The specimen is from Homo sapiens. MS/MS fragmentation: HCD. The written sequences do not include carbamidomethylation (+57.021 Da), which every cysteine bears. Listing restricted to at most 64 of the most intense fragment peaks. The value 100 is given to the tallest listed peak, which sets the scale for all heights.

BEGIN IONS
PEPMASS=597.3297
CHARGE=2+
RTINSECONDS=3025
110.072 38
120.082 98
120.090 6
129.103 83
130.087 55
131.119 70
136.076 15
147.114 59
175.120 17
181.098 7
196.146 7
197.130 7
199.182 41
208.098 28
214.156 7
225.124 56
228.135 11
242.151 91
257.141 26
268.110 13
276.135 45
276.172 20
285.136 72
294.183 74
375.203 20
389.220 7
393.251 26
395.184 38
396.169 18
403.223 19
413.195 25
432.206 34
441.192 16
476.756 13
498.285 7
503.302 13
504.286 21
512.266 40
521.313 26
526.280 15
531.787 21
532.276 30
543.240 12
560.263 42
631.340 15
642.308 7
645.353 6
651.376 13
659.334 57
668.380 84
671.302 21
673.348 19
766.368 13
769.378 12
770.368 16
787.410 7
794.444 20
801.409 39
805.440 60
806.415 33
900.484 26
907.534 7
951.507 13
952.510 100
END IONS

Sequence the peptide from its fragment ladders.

The precursor at m/z 597.3297, charge 2+, has a neutral mass of 1192.645 Da.

y series, reading in from the C-terminus, initial value water plus a proton (19.018):
y1 147.114: +128.096 = K
y2 294.183: +147.069 = F
y3 393.251: +99.068 = V
y4 521.313: +128.062 = Q
y5 668.380: +147.067 = F
y6 805.440: +137.060 = H
y7 952.510: +147.070 = F
Last y ion to whole peptide (MH+): 241.14 = a gap that may be L/I + Q (this step gives no order)

Stepping through the b ions from the N-terminus, beginning from a proton (1.007):
b2 242.151: +241.144 = a gap that may be L/I + Q (this step gives no order)
b3 389.220: +147.069 = F
b4 526.280: +137.060 = H
b5 673.348: +147.068 = F
b6 801.409: +128.061 = Q
b7 900.484: +99.075 = V
Between the last b ion and the whole peptide (MH+ - H2O): 275.16 = a gap that may be F + K (this step gives no order)

What the steps support is [241.144 Da]FHFQVFK; they leave the rest open.

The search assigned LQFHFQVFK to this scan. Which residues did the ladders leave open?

241.144 Da is LQ, whose residues add up to 241.143.
The peptide's calculated mass is 1192.639 Da.

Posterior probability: 0.99
Annotated peaks: y1 = 147.114 | y2 = 294.183 | y3 = 393.251 | y4 = 521.313 | y5 = 668.380 | y6 = 805.440 | y6^2 = 403.223 | y7 = 952.510 | y7^2 = 476.756 | b2 = 242.151 | b3 = 389.220 | b4 = 526.280 | b5 = 673.348 | b6 = 801.409 | b7 = 900.484 | y1-18 = 129.103 | y1-17 = 130.087 | y2-18 = 276.172 | y4-18 = 503.302 | y4-17 = 504.286 | y8-17^2 = 532.276 | b2-17 = 225.124 | a2 = 214.156 | a4 = 498.285 | a5 = 645.353 | internal-QV = 228.135 | internal-FH-28 = 257.141 | internal-QF = 276.135 | internal-FH = 285.136 | internal-FQV = 375.203 | internal-QFH = 413.195 | internal-FHF = 432.206 | internal-HFQV = 512.266 | internal-QFHF = 560.263 | imm. H = 110.072 | imm. F = 120.082